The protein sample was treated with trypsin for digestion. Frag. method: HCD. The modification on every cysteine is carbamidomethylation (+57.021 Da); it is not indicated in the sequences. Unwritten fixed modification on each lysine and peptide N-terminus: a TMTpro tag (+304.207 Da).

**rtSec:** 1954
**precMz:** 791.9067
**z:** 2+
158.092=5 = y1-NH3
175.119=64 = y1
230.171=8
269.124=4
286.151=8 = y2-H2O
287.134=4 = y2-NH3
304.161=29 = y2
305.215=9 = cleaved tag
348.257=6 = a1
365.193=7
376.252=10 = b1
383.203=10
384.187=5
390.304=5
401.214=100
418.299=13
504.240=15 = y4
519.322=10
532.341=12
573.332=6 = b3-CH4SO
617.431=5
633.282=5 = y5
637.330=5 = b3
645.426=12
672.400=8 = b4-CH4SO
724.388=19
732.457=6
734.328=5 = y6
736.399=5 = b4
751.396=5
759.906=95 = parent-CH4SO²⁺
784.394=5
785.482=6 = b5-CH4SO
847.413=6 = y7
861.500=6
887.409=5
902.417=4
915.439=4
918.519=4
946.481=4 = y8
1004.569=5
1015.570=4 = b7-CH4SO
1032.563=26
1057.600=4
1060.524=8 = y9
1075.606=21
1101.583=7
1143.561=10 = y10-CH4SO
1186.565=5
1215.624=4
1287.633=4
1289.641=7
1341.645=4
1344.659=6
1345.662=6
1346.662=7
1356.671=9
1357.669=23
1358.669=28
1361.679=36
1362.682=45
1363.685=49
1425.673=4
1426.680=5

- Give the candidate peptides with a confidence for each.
  AM[+15.9949]NVLTEAEER (near certain)